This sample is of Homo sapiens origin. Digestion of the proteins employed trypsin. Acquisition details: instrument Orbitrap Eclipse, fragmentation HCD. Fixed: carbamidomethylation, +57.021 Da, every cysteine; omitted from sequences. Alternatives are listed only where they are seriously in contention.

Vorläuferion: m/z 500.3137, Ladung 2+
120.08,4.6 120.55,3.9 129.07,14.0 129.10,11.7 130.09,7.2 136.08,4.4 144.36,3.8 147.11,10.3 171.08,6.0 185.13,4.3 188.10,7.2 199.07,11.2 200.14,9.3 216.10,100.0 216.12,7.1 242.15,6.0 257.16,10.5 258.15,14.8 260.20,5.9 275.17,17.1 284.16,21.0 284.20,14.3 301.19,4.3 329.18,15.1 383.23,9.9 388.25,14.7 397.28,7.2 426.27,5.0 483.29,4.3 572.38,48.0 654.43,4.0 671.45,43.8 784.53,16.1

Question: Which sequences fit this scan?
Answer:
  TNIVALLQK [confident]

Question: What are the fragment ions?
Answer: 129.10 is y1-H2O, 130.09 is y1-NH3, 147.11 is y1, 185.13 is int. AL, 188.10 is a2, 199.07 is b2-NH3, 216.10 is b2, 242.15 is int. LQ, 257.16 is y2-H2O, 258.15 is y2-NH3, 275.17 is y2, 284.20 is int. IVA, 301.19 is a3, 329.18 is b3, 388.25 is y3, 397.28 is int. IVAL, 426.27 is int. ALLQ, 572.38 is y5, 671.45 is y6, 784.53 is y7

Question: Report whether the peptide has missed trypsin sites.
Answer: Missed cleavages: none.

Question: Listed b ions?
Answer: b2 and b3.

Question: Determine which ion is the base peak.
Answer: The signal at m/z 216.10 corresponds to b2, namely the first 2 residues (TN), charge 1+.

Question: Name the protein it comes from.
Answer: ATPase MORC2 (MORC2, Q9Y6X9), residues 999 to 1007.